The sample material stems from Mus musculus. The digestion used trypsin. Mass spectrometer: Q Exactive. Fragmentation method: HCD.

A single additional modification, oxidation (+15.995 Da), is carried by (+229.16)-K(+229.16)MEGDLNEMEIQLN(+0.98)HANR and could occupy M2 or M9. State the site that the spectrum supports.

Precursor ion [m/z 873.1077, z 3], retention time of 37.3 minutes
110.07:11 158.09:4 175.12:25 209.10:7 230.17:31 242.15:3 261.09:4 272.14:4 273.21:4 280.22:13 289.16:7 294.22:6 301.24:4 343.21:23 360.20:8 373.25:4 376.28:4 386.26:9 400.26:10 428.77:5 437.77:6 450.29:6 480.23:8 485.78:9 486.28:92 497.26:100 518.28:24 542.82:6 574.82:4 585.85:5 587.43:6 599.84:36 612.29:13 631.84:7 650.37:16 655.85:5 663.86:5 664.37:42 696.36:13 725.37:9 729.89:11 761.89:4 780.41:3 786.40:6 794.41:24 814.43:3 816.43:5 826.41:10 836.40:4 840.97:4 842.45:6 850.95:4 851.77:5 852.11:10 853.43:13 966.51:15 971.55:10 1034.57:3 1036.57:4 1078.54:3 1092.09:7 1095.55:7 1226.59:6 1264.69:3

Take b5++ at 518.28, b7++ at 631.84 and b8++ at 696.36: this evidence fits M2 and not M9. The modification is on M2: (+229.16)-K(+229.16)M(+15.99)EGDLNEMEIQLN(+0.98)HANR.

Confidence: very strong, 99%
Peak identities: y1+ = 175.12 | y2+ = 289.16 | y3+ = 360.20 | y4+ = 497.26 | y5+ = 612.29 | y6+ = 725.37 | y7+ = 853.43 | y8+ = 966.51 | y9+ = 1095.55 | y10+ = 1226.59 | b1+ = 587.43 | b1++ = 294.22 | b5++ = 518.28 | b6++ = 574.82 | b7++ = 631.84 | b8++ = 696.36 | b9++ = 761.89 | b10++ = 826.41 | y1-NH3+ = 158.09 | y2-NH3+ = 272.14 | y4-NH3+ = 480.23 | y7-NH3+ = 836.40 | b5-CH4SO+ = 971.55 | p-CH4SO+++ = 851.77 | internal-HA = 209.10 | internal-IQ = 242.15 | internal-EM = 261.09 | H immonium = 110.07 | cleaved tag = 230.17 | p-CH4SO+++ isotope = 852.11